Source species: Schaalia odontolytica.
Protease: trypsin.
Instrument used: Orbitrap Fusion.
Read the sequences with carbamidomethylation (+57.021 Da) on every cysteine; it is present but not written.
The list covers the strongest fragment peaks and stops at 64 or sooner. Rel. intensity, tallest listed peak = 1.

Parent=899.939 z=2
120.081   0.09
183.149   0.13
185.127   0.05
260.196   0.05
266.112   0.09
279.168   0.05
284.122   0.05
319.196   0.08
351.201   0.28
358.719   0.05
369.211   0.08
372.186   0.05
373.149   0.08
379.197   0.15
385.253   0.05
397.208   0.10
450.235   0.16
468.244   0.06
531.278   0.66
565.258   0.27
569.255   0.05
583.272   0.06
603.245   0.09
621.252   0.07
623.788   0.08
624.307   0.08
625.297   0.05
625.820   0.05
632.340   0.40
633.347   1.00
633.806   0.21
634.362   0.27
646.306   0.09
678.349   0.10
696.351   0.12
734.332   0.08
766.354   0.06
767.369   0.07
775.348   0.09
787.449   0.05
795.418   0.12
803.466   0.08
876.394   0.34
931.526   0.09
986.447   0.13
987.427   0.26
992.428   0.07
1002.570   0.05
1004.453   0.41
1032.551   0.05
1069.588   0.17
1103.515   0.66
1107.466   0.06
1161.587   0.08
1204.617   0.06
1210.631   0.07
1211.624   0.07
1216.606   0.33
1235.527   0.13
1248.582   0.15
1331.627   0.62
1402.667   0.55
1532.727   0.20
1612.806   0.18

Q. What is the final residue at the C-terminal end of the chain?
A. Lysine (K).

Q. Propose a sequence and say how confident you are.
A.
#1 EGPIADLVQTEDPDATK (0.99)

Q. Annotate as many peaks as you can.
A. {"319.196": "y3", "531.278": "y5", "646.306": "y6", "775.348": "y7", "876.394": "y8", "1004.453": "y9", "1103.515": "y10", "1216.606": "y11", "1331.627": "y12", "1402.667": "y13", "1612.806": "y15", "284.122": "b3", "397.208": "b4", "468.244": "b5", "583.272": "b6", "696.351": "b7", "795.418": "b8", "986.447": "y9-H2O", "987.427": "y9-NH3", "266.112": "b3-H2O", "379.197": "b4-H2O", "450.235": "b5-H2O", "565.258": "b6-H2O", "678.349": "b7-H2O", "369.211": "a4", "185.127": "int(IA)"}

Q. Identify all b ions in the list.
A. b3, b4, b5, b6, b7 and b8.